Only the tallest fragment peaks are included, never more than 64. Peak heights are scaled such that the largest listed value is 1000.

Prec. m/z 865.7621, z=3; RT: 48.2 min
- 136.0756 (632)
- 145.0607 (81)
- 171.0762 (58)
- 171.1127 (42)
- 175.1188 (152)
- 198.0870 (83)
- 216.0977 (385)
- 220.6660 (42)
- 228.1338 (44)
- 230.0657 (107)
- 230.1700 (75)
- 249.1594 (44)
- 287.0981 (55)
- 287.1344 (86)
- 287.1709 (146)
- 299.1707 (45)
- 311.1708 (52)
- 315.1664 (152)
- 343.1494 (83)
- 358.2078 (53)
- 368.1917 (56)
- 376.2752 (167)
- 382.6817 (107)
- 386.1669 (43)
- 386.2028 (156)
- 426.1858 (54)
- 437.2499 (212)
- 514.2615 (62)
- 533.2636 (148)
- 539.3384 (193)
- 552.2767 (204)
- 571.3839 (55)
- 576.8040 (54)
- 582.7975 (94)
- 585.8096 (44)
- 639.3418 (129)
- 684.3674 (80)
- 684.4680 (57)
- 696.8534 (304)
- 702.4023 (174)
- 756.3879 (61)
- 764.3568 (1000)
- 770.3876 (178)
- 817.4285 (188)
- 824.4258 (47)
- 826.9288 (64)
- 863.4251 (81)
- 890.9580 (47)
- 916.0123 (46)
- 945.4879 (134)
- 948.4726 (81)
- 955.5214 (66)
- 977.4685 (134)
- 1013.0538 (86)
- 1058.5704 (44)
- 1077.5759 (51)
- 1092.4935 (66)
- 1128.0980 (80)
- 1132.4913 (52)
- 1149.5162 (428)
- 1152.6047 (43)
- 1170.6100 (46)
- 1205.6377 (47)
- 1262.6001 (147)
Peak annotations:
* 175.12 = y1 +R
* 437.25 = y3 +YV
* 552.28 = y4 +D
* 764.36 = y6 +PD
* 382.68 = y6^2
* 863.43 = y7 +V
* 977.47 = y8 +N
* 1092.49 = y9 +D
* 1149.52 = y10 +G
* 1262.60 = y11 +I
* 145.06 = b2 +SG
* 216.10 = b3 +A
* 315.17 = b4 +V
* 386.20 = b5 +A
* 514.26 = b6 +Q
* 684.37 = b8 +GL
* 955.52 = b11 +SAI
* 1170.61 = b13 +NT
* 1132.49 = y10-NH3
* 198.09 = b3-H2O
* 368.19 = b5-H2O
* 824.43 = b10-H2O
* 1152.60 = b13-H2O
* 287.17 = a4
* 358.21 = a5
* 171.11 = int. AV
* 228.13 = int. IN
* 287.10 = int. GDN
* 299.17 = int. VAQ
* 311.17 = int. NVP
* 386.17 = int. GDNV
* 136.08 = imm Y
Suggested sequence: SGAVAQGLSAINTYIGDNVPDDYVR
Match probability: 0.99
PTMs: none
Precursor mass error: +1.2 ppm
Intensity explained: 62%
Cleavages seen: 17 of 24
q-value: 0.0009
Species: Oceanidesulfovibrio marinus
Measured neutral mass: 2594.264 Da

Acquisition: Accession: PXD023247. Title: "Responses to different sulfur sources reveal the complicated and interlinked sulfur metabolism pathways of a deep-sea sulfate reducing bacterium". The biological material was derived from Oceanidesulfovibrio marinus. The sample: run type: fraction series; strain: CS1; material: cells. The peptides result from digestion with trypsin. Tandem mass spectra were obtained on Q Exactive Plus by means of HCD fragmentation.